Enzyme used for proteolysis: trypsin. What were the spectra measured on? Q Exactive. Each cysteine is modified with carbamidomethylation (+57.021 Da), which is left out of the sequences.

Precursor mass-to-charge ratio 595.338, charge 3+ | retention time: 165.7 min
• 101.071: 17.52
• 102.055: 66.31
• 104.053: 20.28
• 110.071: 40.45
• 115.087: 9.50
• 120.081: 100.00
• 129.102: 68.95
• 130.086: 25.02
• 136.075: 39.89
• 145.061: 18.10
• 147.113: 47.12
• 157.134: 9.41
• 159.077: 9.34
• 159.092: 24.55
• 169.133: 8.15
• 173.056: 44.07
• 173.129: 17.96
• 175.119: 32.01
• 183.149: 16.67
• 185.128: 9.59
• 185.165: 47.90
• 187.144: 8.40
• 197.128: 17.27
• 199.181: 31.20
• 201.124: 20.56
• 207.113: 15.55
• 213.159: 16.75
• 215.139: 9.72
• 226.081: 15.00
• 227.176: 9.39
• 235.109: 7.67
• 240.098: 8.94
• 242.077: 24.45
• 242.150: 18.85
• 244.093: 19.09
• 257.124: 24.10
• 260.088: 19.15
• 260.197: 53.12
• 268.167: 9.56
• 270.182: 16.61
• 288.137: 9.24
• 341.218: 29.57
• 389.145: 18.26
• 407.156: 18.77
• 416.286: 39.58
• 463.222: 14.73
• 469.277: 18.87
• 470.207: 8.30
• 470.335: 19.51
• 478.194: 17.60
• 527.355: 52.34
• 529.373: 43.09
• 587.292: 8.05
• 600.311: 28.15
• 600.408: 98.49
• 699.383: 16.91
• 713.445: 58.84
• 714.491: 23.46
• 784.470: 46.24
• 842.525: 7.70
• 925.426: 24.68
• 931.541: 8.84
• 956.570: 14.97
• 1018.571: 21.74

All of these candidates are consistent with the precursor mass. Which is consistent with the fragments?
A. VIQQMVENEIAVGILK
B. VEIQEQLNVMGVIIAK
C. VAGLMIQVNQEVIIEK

A

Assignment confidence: confident, 99%
Labelled peaks:
  147.113 y(1)
  260.197 y(2)
  187.144 y(3)²⁺
  529.373 y(5)
  600.408 y(6)
  842.525 y(8)
  956.570 y(9)
  213.159 b(2)
  341.218 b(3)
  469.277 b(4)
  600.311 b(5)
  699.383 b(6)
  129.102 y(1)-H2O
  130.086 y(1)-NH3
  185.165 a(2)
  270.182 int. VGI
  101.071 Q immonium
  102.055 E immonium
  104.053 M immonium